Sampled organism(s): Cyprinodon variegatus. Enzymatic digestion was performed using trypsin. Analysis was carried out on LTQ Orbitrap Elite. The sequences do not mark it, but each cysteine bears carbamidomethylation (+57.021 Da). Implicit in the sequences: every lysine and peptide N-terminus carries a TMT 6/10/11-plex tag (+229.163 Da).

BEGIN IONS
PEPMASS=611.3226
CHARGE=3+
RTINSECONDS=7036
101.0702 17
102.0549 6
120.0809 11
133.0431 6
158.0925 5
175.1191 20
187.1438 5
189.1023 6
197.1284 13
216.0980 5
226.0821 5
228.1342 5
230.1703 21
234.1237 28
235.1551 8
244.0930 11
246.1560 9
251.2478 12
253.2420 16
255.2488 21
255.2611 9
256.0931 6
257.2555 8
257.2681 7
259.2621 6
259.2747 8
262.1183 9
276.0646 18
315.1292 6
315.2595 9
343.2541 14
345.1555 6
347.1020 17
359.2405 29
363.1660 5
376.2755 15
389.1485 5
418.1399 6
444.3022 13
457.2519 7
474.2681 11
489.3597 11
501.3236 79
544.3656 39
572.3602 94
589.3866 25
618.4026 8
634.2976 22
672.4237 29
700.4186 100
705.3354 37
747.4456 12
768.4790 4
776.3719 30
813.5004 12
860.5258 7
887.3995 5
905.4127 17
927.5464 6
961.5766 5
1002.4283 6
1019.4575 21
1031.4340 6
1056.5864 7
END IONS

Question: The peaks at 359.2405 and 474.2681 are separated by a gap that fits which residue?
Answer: Subtraction gives 115.0276, which matches the residue mass of aspartate (D) (115.0269).

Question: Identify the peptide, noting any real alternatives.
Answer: LTGAQINEAACDLAR (very strong, 99%)

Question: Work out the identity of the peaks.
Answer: y1+ = 175.12, y2+ = 246.16, y3+ = 359.24, y4+ = 474.27, y5+ = 634.30, y6+ = 705.34, y7+ = 776.37, y8+ = 905.41, y9+ = 1019.46, b1+ = 343.25, b2+ = 444.30, b3+ = 501.32, b4+ = 572.36, b5+ = 700.42, b6+ = 813.50, b7+ = 927.55, b8+ = 1056.59, y1-NH3+ = 158.09, y8-H2O+ = 887.40, y9-NH3+ = 1002.43, a1+ = 315.26, a4+ = 544.37, a5+ = 672.42, NE-CO internal = 216.10, NE-H2O internal = 226.08, IN internal = 228.13, NE internal = 244.09, CD internal = 276.06, NEA internal = 315.13, ACD internal = 347.10, CDL internal = 389.15, AACD internal = 418.14, immonium Q = 101.07, immonium E = 102.05, immonium C(cam) = 133.04, intact tag = 230.17